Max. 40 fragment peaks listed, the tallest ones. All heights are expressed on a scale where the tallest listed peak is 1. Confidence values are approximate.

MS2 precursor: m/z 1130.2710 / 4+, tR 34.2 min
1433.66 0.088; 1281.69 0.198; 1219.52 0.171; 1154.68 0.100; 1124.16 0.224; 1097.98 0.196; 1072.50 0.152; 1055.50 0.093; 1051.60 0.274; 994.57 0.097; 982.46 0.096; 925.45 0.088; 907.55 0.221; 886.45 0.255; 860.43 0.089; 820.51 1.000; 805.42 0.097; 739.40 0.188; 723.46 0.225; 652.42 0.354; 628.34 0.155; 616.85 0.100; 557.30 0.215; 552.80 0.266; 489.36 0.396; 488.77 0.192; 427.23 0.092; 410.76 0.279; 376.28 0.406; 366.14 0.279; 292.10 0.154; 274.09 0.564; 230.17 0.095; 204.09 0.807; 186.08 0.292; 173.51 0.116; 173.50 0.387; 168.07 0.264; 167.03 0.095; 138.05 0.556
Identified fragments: 376.28 is y1 +K(+229.16); 489.36 is y2 +L; 652.42 is y3 +Y; 723.46 is y4 +A; 820.51 is y5 +P; 410.76 is y5++; 907.55 is y6 +S; 994.57 is y7 +S; 1051.60 is y8 +G; 1281.69 is y10 +TE; 616.85 is b8++; 860.43 is b13++; 982.46 is b15++ +ED; 1219.52 is b19++; 230.17 is tag ion
Best match: TRNEFVQK(+229.16)GEADDEDDDEDGQDNQGTVTEGSSPAYLK(+229.16) (strong)
Mods: a TMT 6/10/11-plex tag on K8 and a TMT 6/10/11-plex tag on K37 | Formula: C181[13C]8H291N49[15N]2O77 | Calculated mass: 4517.0632 Da | Explained intensity: 40% | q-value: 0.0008 | Precursor neutral mass: 4517.055 Da | Order taken from the database: T1-K8, G9-D13, E14-D15, D16-D19, G20-V27, T28-E29

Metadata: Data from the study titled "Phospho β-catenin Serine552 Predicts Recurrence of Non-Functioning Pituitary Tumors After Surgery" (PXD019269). Material from Homo sapiens was analysed. Sample conditions: material: pituitary tumour tissue; clinical group: non-functioning pituitary tumour; extract: TiO2 phosphopeptide enrichment; tmt channels: non-invasive/non-recurrent (126), invasive (127, 129), recurrent (130); fraction: bRPLC fraction 8. The peptides come from proteins digested with trypsin. Instrument: LTQ Orbitrap, HCD.